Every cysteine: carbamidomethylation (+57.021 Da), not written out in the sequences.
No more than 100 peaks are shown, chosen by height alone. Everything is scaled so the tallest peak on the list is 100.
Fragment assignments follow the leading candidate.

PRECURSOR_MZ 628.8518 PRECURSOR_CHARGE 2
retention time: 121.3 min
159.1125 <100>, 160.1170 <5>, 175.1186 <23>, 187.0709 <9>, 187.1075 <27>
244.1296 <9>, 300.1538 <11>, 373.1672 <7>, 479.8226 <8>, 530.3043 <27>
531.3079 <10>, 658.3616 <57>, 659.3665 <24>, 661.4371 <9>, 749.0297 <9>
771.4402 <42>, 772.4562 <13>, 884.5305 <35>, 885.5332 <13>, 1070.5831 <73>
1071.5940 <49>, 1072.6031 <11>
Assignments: 159.1125 -> a2; 160.1170 -> a2+i; 175.1186 -> y1; 187.0709 -> internal GE; 187.1075 -> b2; 244.1296 -> b3; 300.1538 -> internal GEL; 373.1672 -> b4; 530.3043 -> y4; 531.3079 -> y4+i; 658.3616 -> y5; 659.3665 -> y5+i; 771.4402 -> y6; 884.5305 -> y7; 885.5332 -> y7+i; 1070.5831 -> y9; 1071.5940 -> y9+i; 1072.6031 -> y9+2i
Possible identities: {"SVGELLQNQIR": "99%"}
Mods: none
Bond coverage: 7 of 10
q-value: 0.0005

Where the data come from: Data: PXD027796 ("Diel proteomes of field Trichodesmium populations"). Hand-picked colonies rinsed in filtered seawater, collected on 0.2 µm filters and flash frozen; SDS protein extraction, tube-gel trypsin digestion; 4 h C18 nanoLC gradient on a Q Exactive HF, MS1 m/z 380-1280, data-dependent acquisition. Sample conditions: organism: Trichodesmium; material: colonies of mixed morphology; setting: open ocean surface, subtropical Atlantic; extract: SDS protein extract, tryptic digest. Digestion of the proteins employed trypsin. Instrument: Q Exactive HF.